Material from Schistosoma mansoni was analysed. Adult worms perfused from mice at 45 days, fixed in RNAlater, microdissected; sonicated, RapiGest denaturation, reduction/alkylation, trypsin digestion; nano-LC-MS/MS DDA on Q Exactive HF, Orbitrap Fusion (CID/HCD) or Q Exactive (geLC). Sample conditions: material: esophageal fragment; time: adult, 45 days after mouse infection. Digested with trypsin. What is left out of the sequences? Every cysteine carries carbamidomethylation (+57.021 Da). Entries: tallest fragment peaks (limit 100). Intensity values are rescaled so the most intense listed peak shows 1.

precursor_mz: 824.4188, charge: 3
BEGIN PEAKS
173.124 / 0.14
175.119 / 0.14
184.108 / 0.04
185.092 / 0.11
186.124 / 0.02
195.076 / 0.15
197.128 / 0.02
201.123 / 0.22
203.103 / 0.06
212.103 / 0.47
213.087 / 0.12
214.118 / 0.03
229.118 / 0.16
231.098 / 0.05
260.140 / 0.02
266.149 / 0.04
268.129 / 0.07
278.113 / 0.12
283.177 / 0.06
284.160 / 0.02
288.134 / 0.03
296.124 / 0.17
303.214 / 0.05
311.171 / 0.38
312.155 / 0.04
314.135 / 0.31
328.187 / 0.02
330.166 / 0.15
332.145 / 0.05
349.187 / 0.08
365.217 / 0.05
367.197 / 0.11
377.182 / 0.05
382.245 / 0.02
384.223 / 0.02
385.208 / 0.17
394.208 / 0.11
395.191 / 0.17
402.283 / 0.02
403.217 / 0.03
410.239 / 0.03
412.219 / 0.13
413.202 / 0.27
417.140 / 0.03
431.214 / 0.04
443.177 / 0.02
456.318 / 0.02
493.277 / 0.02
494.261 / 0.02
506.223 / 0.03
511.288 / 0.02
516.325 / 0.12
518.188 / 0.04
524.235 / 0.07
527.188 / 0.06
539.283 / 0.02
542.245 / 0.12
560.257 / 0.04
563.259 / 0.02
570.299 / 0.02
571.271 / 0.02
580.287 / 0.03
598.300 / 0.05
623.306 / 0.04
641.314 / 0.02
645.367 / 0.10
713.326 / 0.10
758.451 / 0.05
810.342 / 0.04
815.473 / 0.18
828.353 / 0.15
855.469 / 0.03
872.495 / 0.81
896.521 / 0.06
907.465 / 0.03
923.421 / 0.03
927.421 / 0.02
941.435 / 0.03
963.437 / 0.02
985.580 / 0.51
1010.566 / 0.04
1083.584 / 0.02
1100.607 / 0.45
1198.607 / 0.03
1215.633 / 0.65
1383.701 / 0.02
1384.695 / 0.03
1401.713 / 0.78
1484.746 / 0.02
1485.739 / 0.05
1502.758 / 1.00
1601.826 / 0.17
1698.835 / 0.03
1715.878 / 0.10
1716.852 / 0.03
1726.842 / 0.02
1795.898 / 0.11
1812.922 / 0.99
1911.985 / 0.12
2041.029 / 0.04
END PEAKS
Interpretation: ETTVEVPNVTWDDIGGLENVKR
Est. probability: 99%
Not ruled out: nothing close
Modified residues: none
Formula: C107H171N29O38
Explained intensity: 79%
Cleavages seen: 20 of 21
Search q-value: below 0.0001
From protein: vesicle-fusing ATPase (G4M0P7)
Protein positions: 463-484
Species: Schistosoma mansoni
Observed mass: 2470.235 Da
Ion assignments:
- y1, 175.12
- int PN-CO, 184.11
- int NV-CO, 186.12
- int VP, 197.13
- int TV, 201.12
- a2, 203.10
- int PN, 212.10
- b2-H2O, 213.09
- int NV, 214.12
- int VE, 229.12
- b2, 231.10
- int TW-CO, 260.14
- int TW, 288.13
- y2, 303.21
- int VPN, 311.17
- int TVE-H2O, 312.16
- b3-H2O, 314.14
- int VEV, 328.19
- int TVE, 330.17
- b3, 332.15
- y3, 402.28
- a4, 403.22
- int VPNV, 410.24
- int PNVT, 412.22
- b4-H2O, 413.20
- int WDD, 417.14
- b4, 431.21
- y4, 516.33
- int TWDD, 518.19
- b5-H2O, 542.25
- b5, 560.26
- int PNVTW, 598.30
- b6-H2O, 641.31
- y5, 645.37
- int PNVTWD, 713.33
- y6, 758.45
- y7, 815.47
- y8-NH3, 855.47
- y8, 872.50
- y9, 985.58
- y10-NH3, 1083.58
- y10, 1100.61
- y11-NH3, 1198.61
- y11, 1215.63
- y12-H2O, 1383.70
- y12-NH3, 1384.70
- y12, 1401.71
- y13-H2O, 1484.75
- y13-NH3, 1485.74
- y13, 1502.76
- y14, 1601.83
- y15-NH3, 1698.84
- y15, 1715.88
- y16-NH3, 1795.90
- y16, 1812.92
- y17, 1911.99
- y18, 2041.03